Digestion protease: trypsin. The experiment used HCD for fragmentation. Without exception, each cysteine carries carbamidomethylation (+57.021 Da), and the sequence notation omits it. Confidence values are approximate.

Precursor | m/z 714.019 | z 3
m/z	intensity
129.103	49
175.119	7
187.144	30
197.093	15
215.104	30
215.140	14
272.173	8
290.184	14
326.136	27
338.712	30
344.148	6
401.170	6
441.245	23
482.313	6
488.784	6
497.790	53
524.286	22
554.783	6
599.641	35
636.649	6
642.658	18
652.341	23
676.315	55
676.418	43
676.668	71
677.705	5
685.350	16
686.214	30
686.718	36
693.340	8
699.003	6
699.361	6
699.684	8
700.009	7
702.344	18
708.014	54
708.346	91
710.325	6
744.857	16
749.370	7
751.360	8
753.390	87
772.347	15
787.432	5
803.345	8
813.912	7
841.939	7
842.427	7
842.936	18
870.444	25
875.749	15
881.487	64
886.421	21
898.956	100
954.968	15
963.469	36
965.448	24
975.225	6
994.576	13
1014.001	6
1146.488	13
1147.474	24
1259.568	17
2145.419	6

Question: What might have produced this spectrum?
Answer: (ac)-ATEGGGKEMNEIKTQFTTR - firm

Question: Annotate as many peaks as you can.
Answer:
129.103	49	?
175.119	7	y1
187.144	30	?
197.093	15	b2-H2O
215.104	30	b2
215.140	14	?
272.173	8	?
290.184	14	?
326.136	27	b3-H2O
338.712	30	?
344.148	6	b3
401.170	6	b4
441.245	23	y7^2+
482.313	6	?
488.784	6	y8-H2O^2+
497.790	53	y8^2+
524.286	22	y4
554.783	6	?
599.641	35	y16^3+
636.649	6	?
642.658	18	y17^3+
652.341	23	y5
676.315	55	?
676.418	43	?
676.668	71	?
677.705	5	?
685.350	16	?
686.214	30	?
686.718	36	?
693.340	8	?
699.003	6	?
699.361	6	?
699.684	8	?
700.009	7	?
702.344	18	?
708.014	54	p-H2O^3+
708.346	91	p-NH3^3+
710.325	6	?
744.857	16	b14^2+
749.370	7	y12^2+
751.360	8	?
753.390	87	y6
772.347	15	b8
787.432	5	?
803.345	8	?
813.912	7	?
841.939	7	y14^2+
842.427	7	?
842.936	18	?
870.444	25	y15^2+
875.749	15	?
881.487	64	y7
886.421	21	?
898.956	100	y16^2+
954.968	15	y17-NH3^2+
963.469	36	y17^2+
965.448	24	?
975.225	6	?
994.576	13	y8
1014.001	6	y18^2+
1146.488	13	b11
1147.474	24	?
1259.568	17	b12
2145.419	6	?